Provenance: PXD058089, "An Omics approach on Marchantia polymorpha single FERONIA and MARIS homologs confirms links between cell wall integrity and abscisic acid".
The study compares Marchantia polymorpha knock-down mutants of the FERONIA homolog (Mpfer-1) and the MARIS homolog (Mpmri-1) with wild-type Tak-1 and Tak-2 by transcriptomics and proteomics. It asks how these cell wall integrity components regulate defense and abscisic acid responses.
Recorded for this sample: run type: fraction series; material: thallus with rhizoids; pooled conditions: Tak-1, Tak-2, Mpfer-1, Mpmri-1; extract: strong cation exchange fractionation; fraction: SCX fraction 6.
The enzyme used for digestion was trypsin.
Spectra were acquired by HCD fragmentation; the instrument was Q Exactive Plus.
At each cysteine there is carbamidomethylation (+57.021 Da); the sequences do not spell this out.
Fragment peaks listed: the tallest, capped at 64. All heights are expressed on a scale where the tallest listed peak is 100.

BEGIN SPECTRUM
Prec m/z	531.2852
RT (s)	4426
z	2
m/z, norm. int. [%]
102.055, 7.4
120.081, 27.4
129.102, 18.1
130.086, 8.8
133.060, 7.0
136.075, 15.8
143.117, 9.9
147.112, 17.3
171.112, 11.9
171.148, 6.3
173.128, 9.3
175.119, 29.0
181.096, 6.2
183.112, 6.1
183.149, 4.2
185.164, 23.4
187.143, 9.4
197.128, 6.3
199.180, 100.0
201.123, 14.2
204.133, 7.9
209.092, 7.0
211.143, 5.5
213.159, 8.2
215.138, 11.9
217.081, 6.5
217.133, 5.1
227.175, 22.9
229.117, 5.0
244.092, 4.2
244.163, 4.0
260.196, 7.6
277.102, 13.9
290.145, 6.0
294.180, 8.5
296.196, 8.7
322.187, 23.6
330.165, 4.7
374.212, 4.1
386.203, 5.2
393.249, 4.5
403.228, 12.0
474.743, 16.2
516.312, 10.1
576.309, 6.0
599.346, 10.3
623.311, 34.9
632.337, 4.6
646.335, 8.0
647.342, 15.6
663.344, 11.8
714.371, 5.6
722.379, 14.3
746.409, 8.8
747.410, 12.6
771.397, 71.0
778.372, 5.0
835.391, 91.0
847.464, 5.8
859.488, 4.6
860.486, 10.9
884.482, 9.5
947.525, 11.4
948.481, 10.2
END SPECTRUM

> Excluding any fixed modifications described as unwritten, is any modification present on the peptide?
Yes. To report: oxidation on M5.

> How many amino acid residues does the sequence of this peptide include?
9 amino acid residues.

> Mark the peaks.
175.119 = y1, 290.145 = y2, 403.228 = y3, 516.312 = y4, 663.344 = y5, 778.372 = y6, 835.391 = y7, 948.481 = y8, 474.743 = y8++, 227.175 = b2, 386.203 = y3-NH3, 599.346 = y5-CH4SO, 714.371 = y6-CH4SO, 771.397 = y7-CH4SO, 884.482 = y8-CH4SO, 199.180 = a2, 374.212 = internal M[+15.9949]LL

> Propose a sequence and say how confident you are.
LLGDM[+15.9949]LLDR - 0.99

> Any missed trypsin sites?
No.

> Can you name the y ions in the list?
y1, y2, y3, y4, y5, y6, y7 and y8.

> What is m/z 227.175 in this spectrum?
m/z 227.175, ion b2, the first 2 residues (LL), charge 1+.

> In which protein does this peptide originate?
Mo25-like protein (Mp_7g00510, A0AAF6BUS1), residues 239 to 247.